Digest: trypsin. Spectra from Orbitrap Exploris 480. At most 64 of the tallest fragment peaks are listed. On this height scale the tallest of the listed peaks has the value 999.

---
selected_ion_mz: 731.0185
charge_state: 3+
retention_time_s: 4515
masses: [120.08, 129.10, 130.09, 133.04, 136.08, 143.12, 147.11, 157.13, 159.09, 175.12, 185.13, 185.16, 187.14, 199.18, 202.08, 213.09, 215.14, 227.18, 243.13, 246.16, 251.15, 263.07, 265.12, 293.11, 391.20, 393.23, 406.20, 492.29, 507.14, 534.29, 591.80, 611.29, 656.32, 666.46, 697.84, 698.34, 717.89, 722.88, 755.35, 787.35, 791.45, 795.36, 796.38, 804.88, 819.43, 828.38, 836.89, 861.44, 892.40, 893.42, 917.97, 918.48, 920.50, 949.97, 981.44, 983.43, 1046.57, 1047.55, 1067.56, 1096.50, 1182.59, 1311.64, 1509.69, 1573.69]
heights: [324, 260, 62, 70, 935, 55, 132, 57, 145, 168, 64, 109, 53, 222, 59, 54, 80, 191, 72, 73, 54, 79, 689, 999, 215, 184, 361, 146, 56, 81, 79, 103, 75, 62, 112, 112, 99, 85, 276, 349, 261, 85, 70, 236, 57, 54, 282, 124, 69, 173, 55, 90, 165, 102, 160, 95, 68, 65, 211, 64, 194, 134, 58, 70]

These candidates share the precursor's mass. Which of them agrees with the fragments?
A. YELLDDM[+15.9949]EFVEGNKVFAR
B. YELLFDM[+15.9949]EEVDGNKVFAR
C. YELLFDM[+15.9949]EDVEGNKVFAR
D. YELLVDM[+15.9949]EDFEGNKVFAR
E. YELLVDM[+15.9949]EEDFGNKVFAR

Option D.

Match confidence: near certain
Peak labels: 120.08 is Imm-F; 136.08 is Imm-Y; 175.12 is y1; 199.18 is internal LL-CO; 215.14 is internal EL-CO; 227.18 is internal LL; 243.13 is internal EL; 246.16 is y2; 263.07 is internal DM[+15.9949]; 265.12 is a2; 293.11 is b2; 393.23 is y3; 406.20 is b3; 492.29 is y4; 507.14 is internal DM[+15.9949]ED; 534.29 is y9^2; 591.80 is y10^2; 656.32 is y11^2; 755.35 is y13-CH4SO^2; 787.35 is y13^2; 791.45 is y7; 804.88 is y14-CH4SO^2; 836.89 is y14^2; 893.42 is y15^2; 917.97 is y16-CH4SO^2; 920.50 is y8; 949.97 is y16^2; 1067.56 is y9; 1182.59 is y10; 1311.64 is y11; 1509.69 is y13-CH4SO; 1573.69 is y13